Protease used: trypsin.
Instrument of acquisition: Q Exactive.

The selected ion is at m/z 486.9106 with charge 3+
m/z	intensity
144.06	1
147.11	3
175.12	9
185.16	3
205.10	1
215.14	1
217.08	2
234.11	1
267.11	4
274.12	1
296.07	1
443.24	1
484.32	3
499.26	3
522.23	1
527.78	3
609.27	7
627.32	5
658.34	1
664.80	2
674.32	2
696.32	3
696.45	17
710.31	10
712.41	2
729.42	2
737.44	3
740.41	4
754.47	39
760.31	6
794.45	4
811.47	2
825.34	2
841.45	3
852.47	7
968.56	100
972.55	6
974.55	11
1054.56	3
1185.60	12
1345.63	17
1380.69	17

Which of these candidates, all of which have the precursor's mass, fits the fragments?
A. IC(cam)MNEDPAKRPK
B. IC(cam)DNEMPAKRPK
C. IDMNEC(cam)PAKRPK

Option: A; peptide: IC(cam)MNEDPAKRPK.

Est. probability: 99%
What each peak is:
y1	147.11
b2	274.12
y9(2+)	527.78
y11-NH3(2+)	664.80
y6	696.45
y7-NH3	794.45
y7	811.47
y9	1054.56
y10	1185.60
y11	1345.63